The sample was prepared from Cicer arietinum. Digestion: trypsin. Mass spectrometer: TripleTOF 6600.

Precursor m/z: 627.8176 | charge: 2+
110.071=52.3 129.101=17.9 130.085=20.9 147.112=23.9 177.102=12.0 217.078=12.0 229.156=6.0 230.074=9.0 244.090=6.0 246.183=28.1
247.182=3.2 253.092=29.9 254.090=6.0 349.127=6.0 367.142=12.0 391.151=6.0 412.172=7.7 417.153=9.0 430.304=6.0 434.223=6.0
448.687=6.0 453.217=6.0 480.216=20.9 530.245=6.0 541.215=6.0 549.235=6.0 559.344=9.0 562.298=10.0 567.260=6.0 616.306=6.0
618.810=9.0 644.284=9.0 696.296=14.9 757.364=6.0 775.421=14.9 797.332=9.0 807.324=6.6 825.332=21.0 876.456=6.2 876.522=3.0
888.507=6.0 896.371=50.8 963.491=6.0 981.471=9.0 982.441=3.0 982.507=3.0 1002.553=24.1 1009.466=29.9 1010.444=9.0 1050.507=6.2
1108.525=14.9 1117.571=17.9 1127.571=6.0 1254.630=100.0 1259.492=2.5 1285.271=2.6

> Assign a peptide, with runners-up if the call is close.
1. HDNISEEAIVK	0.99

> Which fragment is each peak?
110.071 imm H
129.101 y1-H2O+
130.085 y1-NH3+
147.112 y1+
229.156 y2-NH3+
246.183 y2+
253.092 b2+
349.127 b3-H2O+
367.142 b3+
430.304 y4+
448.687 b8++
480.216 b4+
549.235 b5-H2O+
559.344 y5+
567.260 b5+
618.810 parent-H2O++
696.296 b6+
775.421 y7+
807.324 b7-H2O+
825.332 b7+
888.507 y8+
896.371 b8+
1002.553 y9+
1009.466 b9+
1108.525 b10+
1117.571 y10+
1254.630 parent+

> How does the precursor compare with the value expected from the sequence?
The computed m/z is 627.8199; the error is therefore -3.6 ppm.